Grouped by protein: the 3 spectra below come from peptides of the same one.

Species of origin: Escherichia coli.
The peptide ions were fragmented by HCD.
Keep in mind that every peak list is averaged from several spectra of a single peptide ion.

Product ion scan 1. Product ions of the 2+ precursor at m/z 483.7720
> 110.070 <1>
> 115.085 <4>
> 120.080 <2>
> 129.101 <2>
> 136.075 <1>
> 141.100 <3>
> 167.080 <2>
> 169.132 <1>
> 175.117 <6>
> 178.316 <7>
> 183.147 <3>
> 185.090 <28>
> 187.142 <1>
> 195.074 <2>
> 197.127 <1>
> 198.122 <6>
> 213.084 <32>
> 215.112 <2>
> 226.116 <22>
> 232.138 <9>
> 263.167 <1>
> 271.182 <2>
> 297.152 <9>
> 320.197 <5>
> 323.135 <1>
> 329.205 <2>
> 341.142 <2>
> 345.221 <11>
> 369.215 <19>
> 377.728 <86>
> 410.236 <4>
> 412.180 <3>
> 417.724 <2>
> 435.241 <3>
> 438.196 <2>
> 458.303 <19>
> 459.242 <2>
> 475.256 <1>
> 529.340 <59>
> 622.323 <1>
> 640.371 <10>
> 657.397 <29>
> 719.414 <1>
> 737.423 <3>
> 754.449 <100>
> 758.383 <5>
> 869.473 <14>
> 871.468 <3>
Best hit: PDPQALIGR
Confidence in the match: confident, 99%
Competing matches: nothing close
Annotated peaks: 175.12: y(1) | 185.09: a(2) | 195.07: b(2)-H2O | 198.12: int(PQ-CO) | 213.08: b(2) | 215.11: y(2)-NH3 | 226.12: int(PQ) | 232.14: y(2) | 297.15: int(PQA) | 329.21: y(6)²⁺ | 341.14: int(DPQ) | 345.22: y(3) | 369.22: y(7)-NH3²⁺ | 377.73: y(7)²⁺ | 410.24: int(PQAL) | 412.18: int(DPQA) | 435.24: y(8)²⁺ | 438.20: b(4) | 458.30: y(4) | 475.26: precursor-NH3²⁺ | 529.34: y(5) | 640.37: y(6)-NH3 | 657.40: y(6) | 737.42: y(7)-NH3 | 754.45: y(7) | 869.47: y(8)

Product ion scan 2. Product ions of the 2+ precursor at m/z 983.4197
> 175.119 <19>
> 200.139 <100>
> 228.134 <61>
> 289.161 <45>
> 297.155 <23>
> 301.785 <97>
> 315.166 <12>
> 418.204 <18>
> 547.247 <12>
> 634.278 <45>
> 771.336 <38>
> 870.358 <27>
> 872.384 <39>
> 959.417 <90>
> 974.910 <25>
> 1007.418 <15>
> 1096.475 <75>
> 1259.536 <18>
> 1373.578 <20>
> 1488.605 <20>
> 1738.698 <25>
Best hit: NISYDNYHSTHSEENR
Confidence in the match: confident, 99%
Competing matches: nothing close
Annotated peaks: 175.12: y(1) | 200.14: a(2) | 228.13: b(2) | 289.16: y(2) | 297.16: b(3)-H2O | 315.17: b(3) | 418.20: y(3) | 547.25: y(4) | 634.28: y(5) | 771.34: y(6) | 870.36: b(7) | 872.38: y(7) | 959.42: y(8) | 974.91: precursor-NH3²⁺ | 1007.42: b(8) | 1096.48: y(9) | 1259.54: y(10) | 1373.58: y(11) | 1488.61: y(12) | 1738.70: y(14)

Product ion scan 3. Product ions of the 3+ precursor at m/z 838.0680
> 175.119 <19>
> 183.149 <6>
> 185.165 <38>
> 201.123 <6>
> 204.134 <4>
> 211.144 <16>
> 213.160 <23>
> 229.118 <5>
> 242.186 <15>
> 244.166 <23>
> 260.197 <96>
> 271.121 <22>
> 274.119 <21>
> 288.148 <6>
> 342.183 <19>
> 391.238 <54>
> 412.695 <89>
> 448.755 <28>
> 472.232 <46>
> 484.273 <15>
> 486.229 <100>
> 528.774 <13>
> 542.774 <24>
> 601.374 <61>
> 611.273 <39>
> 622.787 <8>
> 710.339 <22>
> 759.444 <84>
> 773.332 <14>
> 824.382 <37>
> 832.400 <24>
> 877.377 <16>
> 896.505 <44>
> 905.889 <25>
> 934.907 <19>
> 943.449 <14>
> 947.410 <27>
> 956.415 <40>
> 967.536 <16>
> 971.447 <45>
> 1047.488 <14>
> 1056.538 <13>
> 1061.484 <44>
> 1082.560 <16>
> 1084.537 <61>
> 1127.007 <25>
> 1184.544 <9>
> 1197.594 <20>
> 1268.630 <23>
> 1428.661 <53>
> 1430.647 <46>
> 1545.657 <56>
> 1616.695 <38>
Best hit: MRGHEVNFIC[Carbamidomethyl]ADDAHGTPIMLK
Confidence in the match: confident, 99%
Competing matches: nothing close
Annotated peaks: 183.15: int(PI-CO) | 201.12: int(EV-CO) | 211.14: int(PI) | 229.12: int(EV) | 242.19: y(2)-H2O | 260.20: y(2) | 271.12: b(2)-NH3 | 274.12: int(IC[Carbamidomethyl]) | 288.15: b(2) | 342.18: int(PIM) | 391.24: y(3) | 412.70: b(7)²⁺ | 448.76: y(8)²⁺ | 484.27: y(9)²⁺ | 486.23: b(8)²⁺ | 542.77: b(9)²⁺ | 601.37: y(5) | 611.27: b(5) | 622.79: b(10)²⁺ | 710.34: b(6) | 759.44: y(7) | 773.33: b(13)²⁺ | 824.38: b(7) | 832.40: precursor-NH3³⁺ | 877.38: b(15)²⁺ | 896.51: y(8) | 905.89: b(16)²⁺ | 943.45: a(8) | 947.41: b(17)-H2O²⁺ | 956.42: b(17)²⁺ | 967.54: y(9) | 971.45: b(8) | 1056.54: a(9) | 1061.48: b(19)²⁺ | 1082.56: y(10) | 1084.54: b(9) | 1127.01: b(20)²⁺ | 1197.59: y(11) | 1268.63: y(12) | 1428.66: y(13) | 1545.66: b(13) | 1616.70: b(14)

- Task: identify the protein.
  Methionine--tRNA ligase (metG, P00959).

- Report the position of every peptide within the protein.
  MRGHEVNFICADDAHGTPIMLK (41-62), NISYDNYHSTHSEENR (89-104), PDPQALIGR (621-629).

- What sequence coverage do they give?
  That is 47 of 677 residues, so 7%.